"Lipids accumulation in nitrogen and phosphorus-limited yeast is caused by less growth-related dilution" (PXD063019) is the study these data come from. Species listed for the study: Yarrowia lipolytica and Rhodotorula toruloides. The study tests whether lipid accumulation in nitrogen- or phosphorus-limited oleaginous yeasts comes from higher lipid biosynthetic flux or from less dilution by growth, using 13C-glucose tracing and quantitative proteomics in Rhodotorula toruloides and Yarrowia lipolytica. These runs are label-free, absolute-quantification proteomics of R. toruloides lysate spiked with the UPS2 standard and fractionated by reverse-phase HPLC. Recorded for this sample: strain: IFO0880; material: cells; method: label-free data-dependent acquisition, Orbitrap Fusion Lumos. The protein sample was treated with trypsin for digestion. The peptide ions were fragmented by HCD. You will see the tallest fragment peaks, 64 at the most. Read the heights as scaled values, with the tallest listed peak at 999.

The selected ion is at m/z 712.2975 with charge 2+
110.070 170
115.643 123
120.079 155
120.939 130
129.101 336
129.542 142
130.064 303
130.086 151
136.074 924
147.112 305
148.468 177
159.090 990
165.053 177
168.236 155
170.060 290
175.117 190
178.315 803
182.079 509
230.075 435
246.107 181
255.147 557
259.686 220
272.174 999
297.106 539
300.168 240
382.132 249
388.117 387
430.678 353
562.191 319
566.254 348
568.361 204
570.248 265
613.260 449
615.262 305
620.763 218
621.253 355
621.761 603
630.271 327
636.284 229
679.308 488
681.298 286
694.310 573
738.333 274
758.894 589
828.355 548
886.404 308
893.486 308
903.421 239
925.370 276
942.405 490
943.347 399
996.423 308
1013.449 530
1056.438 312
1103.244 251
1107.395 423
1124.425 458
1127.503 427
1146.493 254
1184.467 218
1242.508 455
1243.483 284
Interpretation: WLDEHFNANDY (99%)
Molecular formula: C65H82N16O21
Monoisotopic mass: 1422.5840 Da
Explained intensity: 44%
Bonds covered: 7 of 10
Source protein: Elongation factor 1-gamma 1 (FGENESH: predicted gene_11.40, A0A0K3CL51)
Taxon: Rhodotorula toruloides
Specificity: one end was not made by the enzyme
Stretches of unproven order: W1-L2, D3-H5
Assignments: imm(H) at 110.070; imm(F) at 120.079; imm(Y) at 136.074; imm(W) at 159.090; y1+ at 182.079; int. ND at 230.075; a2+ at 272.174; y2+ at 297.106; b2+ at 300.168; int. DEH at 382.132; b10++ at 621.761; b5+ at 681.298; b6+ at 828.355; b7-NH3+ at 925.370; b7+ at 942.405; b8-NH3+ at 996.423; b8+ at 1013.449; y9-NH3+ at 1107.395; y9+ at 1124.425; b9+ at 1127.503; b10+ at 1242.508